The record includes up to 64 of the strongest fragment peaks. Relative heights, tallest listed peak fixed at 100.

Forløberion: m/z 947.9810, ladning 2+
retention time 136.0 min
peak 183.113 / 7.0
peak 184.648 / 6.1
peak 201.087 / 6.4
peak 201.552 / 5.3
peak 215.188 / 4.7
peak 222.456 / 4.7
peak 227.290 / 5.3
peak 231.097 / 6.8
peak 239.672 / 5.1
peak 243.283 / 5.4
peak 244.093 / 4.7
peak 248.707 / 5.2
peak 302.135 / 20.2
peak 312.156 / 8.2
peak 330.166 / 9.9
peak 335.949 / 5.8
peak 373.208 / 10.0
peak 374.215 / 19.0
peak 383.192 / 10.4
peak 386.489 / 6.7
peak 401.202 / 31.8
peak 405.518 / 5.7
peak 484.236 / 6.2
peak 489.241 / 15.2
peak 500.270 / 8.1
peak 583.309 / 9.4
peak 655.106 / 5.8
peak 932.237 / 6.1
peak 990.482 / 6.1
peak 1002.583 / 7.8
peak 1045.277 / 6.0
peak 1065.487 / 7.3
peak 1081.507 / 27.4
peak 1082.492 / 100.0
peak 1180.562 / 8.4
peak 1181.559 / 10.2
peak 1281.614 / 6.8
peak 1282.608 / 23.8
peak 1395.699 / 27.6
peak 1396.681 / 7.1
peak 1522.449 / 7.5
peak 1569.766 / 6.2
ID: VTEAVITVPAYFN(deam)DAQR, fairly confident
PTMs: deamidation on N13 | Chemical formula: C85H131N21O28 | Calculated mass: 1893.9472 Da | Matched intensity: 63% | From protein: Chaperone protein DnaK (dnaK, Q8KEP3) | Residues: 132-148
Marked peaks: 1082.49 [y9], 401.20 [b4], 1395.70 [y12], 1282.61 [y11], 302.14 [int(TEA)], 374.22 [y3], 489.24 [y4], 383.19 [b4-H2O], 1181.56 [y10], 373.21 [a4], 330.17 [b3], 312.16 [b3-H2O], 500.27 [b5], 183.11 [b2-H2O], 231.10 [int(TE)], 201.09 [int(EA)]

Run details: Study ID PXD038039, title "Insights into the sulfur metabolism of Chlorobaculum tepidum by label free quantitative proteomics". The biological material was derived from Chlorobaculum tepidum TLS. Sample details: material: whole cell lysate; time: 40 hours post incubation. Proteins were cut into peptides with trypsin. Fragmented using HCD.